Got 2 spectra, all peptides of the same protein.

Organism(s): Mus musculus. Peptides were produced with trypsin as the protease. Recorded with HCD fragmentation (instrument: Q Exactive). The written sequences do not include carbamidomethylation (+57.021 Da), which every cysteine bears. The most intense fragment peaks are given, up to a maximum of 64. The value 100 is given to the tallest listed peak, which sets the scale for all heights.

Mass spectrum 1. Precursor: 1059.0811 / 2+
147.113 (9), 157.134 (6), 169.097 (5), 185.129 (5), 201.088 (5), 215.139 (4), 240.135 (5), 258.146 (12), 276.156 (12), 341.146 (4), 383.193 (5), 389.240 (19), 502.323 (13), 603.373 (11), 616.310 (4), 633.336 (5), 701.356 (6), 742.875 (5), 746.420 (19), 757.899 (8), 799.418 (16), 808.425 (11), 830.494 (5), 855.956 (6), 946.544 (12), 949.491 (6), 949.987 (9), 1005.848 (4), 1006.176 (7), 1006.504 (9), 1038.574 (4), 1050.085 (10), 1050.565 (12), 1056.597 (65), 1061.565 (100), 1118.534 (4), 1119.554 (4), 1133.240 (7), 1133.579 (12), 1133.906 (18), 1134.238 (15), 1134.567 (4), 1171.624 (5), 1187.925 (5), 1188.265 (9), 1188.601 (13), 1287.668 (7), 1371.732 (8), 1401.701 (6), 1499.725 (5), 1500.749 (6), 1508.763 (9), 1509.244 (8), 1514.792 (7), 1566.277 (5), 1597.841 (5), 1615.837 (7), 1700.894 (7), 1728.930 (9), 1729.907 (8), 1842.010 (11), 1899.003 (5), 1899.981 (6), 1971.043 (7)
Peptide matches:
1. AREYLISLDPENLTLLEK (0.99)
Peak labels: 147.11 = y1, 215.14 = int LT, 258.15 = y2-18, 276.16 = y2, 341.15 = int PEN, 389.24 = y3, 502.32 = y4, 603.37 = y5, 616.31 = b5-17, 633.34 = b5, 701.36 = b12^2+, 746.42 = b6, 757.90 = b13^2+, 799.42 = b14-18^2+, 808.43 = b14^2+, 830.49 = y7, 855.96 = b15-18^2+, 946.54 = b8, 1038.57 = y9-18, 1050.09 = precursor-18^2+, 1050.57 = precursor-17^2+, 1056.60 = y9, 1061.57 = b9, 1171.62 = y10, 1287.67 = b11, 1371.73 = y12, 1401.70 = b12, 1514.79 = b13, 1597.84 = b14-18, 1615.84 = b14, 1728.93 = b15, 1842.01 = b16, 1971.04 = b17

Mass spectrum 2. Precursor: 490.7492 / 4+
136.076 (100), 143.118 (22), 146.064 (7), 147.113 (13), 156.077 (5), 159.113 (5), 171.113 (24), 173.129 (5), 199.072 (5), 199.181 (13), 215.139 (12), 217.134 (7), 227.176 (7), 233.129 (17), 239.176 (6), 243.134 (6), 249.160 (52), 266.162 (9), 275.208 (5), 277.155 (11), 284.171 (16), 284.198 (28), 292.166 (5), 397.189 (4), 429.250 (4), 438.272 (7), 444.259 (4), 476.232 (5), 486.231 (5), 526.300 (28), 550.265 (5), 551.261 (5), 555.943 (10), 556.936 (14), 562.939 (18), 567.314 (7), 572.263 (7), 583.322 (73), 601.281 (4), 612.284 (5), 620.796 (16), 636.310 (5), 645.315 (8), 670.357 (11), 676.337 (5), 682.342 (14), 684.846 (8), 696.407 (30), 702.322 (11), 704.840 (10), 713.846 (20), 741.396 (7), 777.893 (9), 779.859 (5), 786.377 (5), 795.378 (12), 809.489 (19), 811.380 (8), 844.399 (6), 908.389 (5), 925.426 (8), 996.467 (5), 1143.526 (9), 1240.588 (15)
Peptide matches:
1. YLESVKPFANEDEYKK (0.99)
Peak labels: 136.08 = imm Y, 147.11 = y1, 249.16 = a2, 275.21 = y2, 277.16 = b2, 397.19 = y6-18^2+, 438.27 = y3, 444.26 = int KPFA, 567.31 = y4, 572.26 = y9^2+, 612.28 = y10-17^2+, 620.80 = y10^2+, 676.34 = y11-17^2+, 682.34 = y5, 684.85 = y11^2+, 777.89 = y13^2+, 811.38 = y6, 925.43 = y7, 996.47 = y8, 1143.53 = y9, 1240.59 = y10
Likely interfering peptide: AVLLGPPGAGK, 2+, precursor 490.30. Ions: 171.11 = b2, 284.20 = b3, 526.30 = y6, 583.32 = y7, 696.41 = y8, 809.49 = y9

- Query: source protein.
  Peroxisomal carnitine O-octanoyltransferase (Crot, Q9DC50).

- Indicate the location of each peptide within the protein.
  YLESVKPFANEDEYKK (35-50), AREYLISLDPENLTLLEK (251-268).

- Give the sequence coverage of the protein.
  Out of 612 residues, 34; that is 6%.